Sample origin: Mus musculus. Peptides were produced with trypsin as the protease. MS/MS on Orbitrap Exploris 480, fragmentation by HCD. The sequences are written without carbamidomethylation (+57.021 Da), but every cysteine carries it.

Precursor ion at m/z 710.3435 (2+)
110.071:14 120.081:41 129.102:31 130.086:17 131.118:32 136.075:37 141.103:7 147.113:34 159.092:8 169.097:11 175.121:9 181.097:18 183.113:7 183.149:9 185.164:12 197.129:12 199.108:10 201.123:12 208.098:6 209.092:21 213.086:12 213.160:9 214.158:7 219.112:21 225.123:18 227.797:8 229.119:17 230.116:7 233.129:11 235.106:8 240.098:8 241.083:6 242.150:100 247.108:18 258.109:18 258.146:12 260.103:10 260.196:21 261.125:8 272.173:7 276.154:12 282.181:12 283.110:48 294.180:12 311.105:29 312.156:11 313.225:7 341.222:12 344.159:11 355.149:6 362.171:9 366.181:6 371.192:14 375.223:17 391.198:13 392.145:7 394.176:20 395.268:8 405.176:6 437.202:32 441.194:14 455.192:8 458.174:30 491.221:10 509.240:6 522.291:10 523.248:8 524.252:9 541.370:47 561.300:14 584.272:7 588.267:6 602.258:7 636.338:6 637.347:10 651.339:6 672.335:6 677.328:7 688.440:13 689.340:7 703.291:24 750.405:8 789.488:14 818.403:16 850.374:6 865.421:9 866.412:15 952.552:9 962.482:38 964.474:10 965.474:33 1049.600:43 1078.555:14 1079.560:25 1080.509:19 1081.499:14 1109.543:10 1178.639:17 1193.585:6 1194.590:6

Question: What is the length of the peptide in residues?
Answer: The peptide is 11 residues long.

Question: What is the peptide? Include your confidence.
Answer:
- EPLDFEQWVEK: secure

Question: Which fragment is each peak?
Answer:
120.08  imm F
129.10  y1-H2O
130.09  y1-NH3
147.11  y1
159.09  imm W
199.11  a2
209.09  b2-H2O
258.15  y2-H2O
276.15  y2
375.22  y3
437.20  b4-H2O
561.30  y4
584.27  b5-H2O
672.34  y5-NH3
818.40  y6
965.47  y7
1080.51  y8
1193.59  y9
1194.59  y9 isotope
Looks chimeric with: GALVIVNDLGGDFK, charge 2, m/z 709.39; its peaks: b3 242.15, y2 294.18, y5 523.25, y6 636.34, b10 952.55, y9 964.47